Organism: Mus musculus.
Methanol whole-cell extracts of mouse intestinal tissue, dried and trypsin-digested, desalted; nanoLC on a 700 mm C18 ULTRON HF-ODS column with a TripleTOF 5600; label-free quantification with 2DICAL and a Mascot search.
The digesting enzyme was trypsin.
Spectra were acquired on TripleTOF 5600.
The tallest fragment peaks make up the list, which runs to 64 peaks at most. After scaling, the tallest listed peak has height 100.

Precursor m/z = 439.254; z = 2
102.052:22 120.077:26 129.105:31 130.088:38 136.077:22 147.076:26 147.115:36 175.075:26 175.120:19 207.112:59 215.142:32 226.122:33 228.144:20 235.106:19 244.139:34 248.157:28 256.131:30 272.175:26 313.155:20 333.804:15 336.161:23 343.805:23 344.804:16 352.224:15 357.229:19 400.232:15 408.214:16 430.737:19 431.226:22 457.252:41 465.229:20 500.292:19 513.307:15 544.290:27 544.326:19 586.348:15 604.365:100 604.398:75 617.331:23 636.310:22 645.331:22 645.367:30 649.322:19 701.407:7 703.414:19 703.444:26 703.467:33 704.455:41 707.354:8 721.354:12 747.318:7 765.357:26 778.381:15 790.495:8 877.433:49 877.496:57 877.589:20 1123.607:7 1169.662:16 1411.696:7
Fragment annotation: a2 = 147.076, b2 = 175.075, y1 = 175.120, b3-18 = 256.131, y2 = 272.175, y6^2 = 352.224, parent-17^2 = 430.737, y5 = 604.365, y6 = 703.414, y7 = 790.495, parent = 877.496
Putative peptide: SSVFGKPR
Estimated probability: 0.99
Lower-ranked matches: -
Chemical formula: C39H64N12O11
Monoisotopic mass: 876.4818 Da
Intensity explained: 22%
Bond coverage: 5 of 7
Source protein: Ras-like protein family member 12 (Rasl12, Q08AT1)
Position in protein: 2-9
Organism: Mus musculus
Neutral mass: 876.493 Da
Order not shown by the fragments: F4-K6